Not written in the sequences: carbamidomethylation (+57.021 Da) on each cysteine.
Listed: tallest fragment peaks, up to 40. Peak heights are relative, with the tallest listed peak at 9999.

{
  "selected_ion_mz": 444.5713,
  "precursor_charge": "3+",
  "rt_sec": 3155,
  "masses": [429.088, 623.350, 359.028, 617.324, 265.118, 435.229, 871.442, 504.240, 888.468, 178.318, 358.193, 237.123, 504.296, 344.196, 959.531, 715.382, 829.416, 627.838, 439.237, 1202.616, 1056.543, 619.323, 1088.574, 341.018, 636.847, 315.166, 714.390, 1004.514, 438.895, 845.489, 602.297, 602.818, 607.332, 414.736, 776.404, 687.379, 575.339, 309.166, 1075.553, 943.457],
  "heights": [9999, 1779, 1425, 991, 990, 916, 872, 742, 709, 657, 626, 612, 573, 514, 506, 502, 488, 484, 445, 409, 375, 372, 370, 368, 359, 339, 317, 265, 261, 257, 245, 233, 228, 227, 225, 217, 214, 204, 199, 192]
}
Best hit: MKLNDIINENK
P(correct): 0.99
Precursor error: +0.4 ppm; Backbone bonds with an ion: 9 of 10; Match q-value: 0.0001; Observed mass: 1330.692 Da
Labelled peaks:
- 617.324: y5
- 504.240: y4
- 358.193: b6^2
- 504.296: c4
- 959.531: c8
- 715.382: b6
- 829.416: z7
- 1202.616: c10
- 1056.543: z9
- 619.323: c5
- 1088.574: c9
- 714.390: z6
- 438.895: prec-17^3
- 845.489: c7
- 602.297: b5
- 414.736: b7^2
- 309.166: y5^2
- 943.457: z8

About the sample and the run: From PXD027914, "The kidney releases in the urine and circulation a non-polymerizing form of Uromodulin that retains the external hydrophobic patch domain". Experimental condition: organism: Homo sapiens; method: Orbitrap Fusion Lumos, trypsin digest, EThcD. The proteins had been digested by trypsin. The data were collected using EThcD fragmentation.